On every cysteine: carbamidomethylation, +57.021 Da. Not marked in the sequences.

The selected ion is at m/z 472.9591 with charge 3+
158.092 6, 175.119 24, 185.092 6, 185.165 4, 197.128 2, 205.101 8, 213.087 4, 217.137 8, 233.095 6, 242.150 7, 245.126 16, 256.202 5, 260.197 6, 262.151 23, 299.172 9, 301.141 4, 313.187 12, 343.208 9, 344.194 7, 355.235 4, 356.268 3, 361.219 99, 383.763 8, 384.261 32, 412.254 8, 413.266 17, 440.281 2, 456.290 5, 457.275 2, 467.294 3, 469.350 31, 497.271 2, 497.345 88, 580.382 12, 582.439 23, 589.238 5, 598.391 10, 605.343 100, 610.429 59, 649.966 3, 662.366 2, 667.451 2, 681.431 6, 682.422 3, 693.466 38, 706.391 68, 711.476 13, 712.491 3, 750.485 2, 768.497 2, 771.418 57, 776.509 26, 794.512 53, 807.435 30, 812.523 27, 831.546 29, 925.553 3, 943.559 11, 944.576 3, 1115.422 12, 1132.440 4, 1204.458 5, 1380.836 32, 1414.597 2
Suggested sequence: LK[Methyl]GAILTTMLVSR
Estimated confidence: 90%
Mods: methylation on K2
Formula: C63H117N17O17S
Calculated monoisotopic mass: 1415.8534 Da
Precursor error: +1.5 ppm
Intensity explained: 70%
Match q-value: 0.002
Observed mass: 1415.855 Da
Peak assignments:
mz,ion
158.092,y1-NH3+
175.119,y1+
205.101,TM-CO internal
233.095,TM internal
242.150,GAI internal
245.126,y2-NH3+
256.202,b2+
262.151,y2+
343.208,y3-H2O+
344.194,y3-NH3+
355.235,GAIL internal
356.268,a4+
361.219,y3+
384.261,b4+
456.290,y4-H2O+
457.275,y4-NH3+
469.350,a5+
497.345,b5+
605.343,y5+
610.429,b6+
693.466,b7-H2O+
706.391,y6+
711.476,b7+
794.512,b8-H2O+
807.435,y7+
812.523,b8+
925.553,b9-H2O+
943.559,b9+

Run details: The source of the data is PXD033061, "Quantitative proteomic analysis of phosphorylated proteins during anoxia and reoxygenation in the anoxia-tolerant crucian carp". The sample analysed here came from Carassius carassius. The sample: material: brain; extract: phosphopeptides (TiO2 enrichment). enzyme=trypsin. Acquisition was done on Q Exactive.